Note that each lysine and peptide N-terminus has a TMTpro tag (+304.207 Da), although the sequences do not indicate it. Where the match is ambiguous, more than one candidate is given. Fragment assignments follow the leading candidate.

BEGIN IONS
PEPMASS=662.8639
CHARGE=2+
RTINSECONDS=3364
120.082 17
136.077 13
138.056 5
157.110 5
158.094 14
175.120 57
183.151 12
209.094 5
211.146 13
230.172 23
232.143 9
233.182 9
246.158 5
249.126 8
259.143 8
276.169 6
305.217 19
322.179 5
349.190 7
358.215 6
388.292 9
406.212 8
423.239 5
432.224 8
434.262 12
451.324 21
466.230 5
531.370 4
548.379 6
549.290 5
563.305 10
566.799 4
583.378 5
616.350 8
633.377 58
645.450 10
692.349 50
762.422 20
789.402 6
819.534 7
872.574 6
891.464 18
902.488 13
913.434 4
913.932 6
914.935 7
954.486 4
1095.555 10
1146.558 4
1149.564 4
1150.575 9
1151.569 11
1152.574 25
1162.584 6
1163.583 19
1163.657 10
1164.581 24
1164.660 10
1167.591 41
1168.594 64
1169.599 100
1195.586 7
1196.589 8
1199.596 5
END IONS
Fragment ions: 175.120 y1, 276.169 y2, 423.239 y3, 633.377 y5, 762.422 y6, 891.464 y7, 434.262 b1, 563.305 b2, 692.349 b3, 789.402 b4, 902.488 b5, 157.110 y1-H2O, 158.094 y1-NH3, 259.143 y2-NH3, 406.212 y3-NH3, 616.350 y5-NH3, 358.215 int(PIF), 120.082 F immonium, 305.217 intact tag
Best candidate: EEEPIFTR - 99%
Formula: C53[13C]7H94N12[15N]2O19 | Calculated monoisotopic mass: 1323.6995 Da | Share of listed intensity explained: 37% | From protein: Protein PRRC2C (Prrc2c, Q3TLH4) | Residues: 600-607 | Organism: Mus musculus | Order not fixed by the main ion series: none

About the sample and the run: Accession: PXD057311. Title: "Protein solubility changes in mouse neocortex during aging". Organism(s): Mus musculus. Cleaved with trypsin. Which instrument and fragmentation? Orbitrap Exploris 480 and HCD.